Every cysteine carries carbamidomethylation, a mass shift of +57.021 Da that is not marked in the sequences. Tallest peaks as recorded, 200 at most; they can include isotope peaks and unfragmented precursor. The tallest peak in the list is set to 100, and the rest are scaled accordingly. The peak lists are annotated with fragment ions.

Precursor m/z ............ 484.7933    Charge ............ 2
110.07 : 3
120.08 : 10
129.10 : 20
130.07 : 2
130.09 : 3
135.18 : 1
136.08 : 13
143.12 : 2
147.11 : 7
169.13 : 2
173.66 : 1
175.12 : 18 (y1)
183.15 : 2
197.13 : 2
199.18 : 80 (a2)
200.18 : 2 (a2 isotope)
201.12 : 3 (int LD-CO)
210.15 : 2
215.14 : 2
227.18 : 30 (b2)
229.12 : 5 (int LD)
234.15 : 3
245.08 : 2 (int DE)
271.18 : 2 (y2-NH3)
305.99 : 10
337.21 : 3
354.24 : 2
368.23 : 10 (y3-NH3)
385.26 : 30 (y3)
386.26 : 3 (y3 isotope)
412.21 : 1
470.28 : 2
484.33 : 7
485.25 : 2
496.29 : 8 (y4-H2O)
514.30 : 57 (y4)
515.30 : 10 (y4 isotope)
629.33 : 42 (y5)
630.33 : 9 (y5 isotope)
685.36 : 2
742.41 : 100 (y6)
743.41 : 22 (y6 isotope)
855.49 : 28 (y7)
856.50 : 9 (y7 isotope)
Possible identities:
1. ILLDEPIR (confident, 99%)
Mods: none
Chemical formula: C44H77N11O13
Precursor error: +1.9 ppm
Intensity explained: 81%
Cleavages seen: 6 of 7
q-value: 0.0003
From protein: Large ribosomal subunit protein bL9 (rplI, Q181R0)
Protein positions: 115-122
Species: Clostridioides difficile
Observed mass: 967.572 Da
Order not shown by the fragments: P6-I7

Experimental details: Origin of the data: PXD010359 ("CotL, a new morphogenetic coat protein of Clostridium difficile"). The material is from Clostridioides difficile 630. Protease used: trypsin. The instrument in this experiment was Q Exactive HF; ions were fragmented by HCD.